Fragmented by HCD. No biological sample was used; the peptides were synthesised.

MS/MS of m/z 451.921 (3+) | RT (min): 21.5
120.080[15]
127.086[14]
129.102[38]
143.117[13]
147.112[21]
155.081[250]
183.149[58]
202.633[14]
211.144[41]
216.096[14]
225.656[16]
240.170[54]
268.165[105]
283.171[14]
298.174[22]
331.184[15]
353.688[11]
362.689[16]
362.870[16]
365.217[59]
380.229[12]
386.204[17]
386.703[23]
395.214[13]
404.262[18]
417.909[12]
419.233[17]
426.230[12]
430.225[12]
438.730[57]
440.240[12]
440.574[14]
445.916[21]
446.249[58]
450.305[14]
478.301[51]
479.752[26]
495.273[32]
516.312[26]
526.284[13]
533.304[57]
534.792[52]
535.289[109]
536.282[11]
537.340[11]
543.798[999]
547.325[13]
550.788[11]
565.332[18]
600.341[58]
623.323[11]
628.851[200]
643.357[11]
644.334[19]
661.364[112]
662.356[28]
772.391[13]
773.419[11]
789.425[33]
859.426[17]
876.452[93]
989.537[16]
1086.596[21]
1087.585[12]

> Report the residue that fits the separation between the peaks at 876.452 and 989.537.
Difference 113.085, in line with leucine or isoleucine (L/I) (residue mass 113.084).

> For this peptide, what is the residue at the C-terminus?
K, lysine.

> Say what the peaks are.
a2 = 127.086, y1-H2O = 129.102, y1 = 147.112, b2 = 155.081, internal-IP-CO = 183.149, y3²⁺ = 202.633, internal-IP = 211.144, internal-SQ = 216.096, a3 = 240.170, b3 = 268.165, internal-PLS = 298.174, y5²⁺ = 331.184, y9³⁺ = 362.870, b4 = 365.217, y6-H2O²⁺ = 386.204, y6-NH3²⁺ = 386.703, y6²⁺ = 395.214, y3 = 404.262, y7²⁺ = 438.730, precursor-H2O³⁺ = 445.916, precursor-NH3³⁺ = 446.249, a5 = 450.305, b5 = 478.301, y8²⁺ = 495.273, y4 = 533.304, y9-H2O²⁺ = 534.792, y9-NH3²⁺ = 535.289, a6 = 537.340, y9²⁺ = 543.798, b6-H2O = 547.325, b6 = 565.332, y10²⁺ = 600.341, y11²⁺ = 628.851, y5-H2O = 643.357, y5-NH3 = 644.334, y5 = 661.364, y6-NH3 = 772.391, y6 = 789.425, y7-NH3 = 859.426, y7 = 876.452, y8 = 989.537, y9 = 1086.596

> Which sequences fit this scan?
PGIPLSQQERTK (confidence 99%)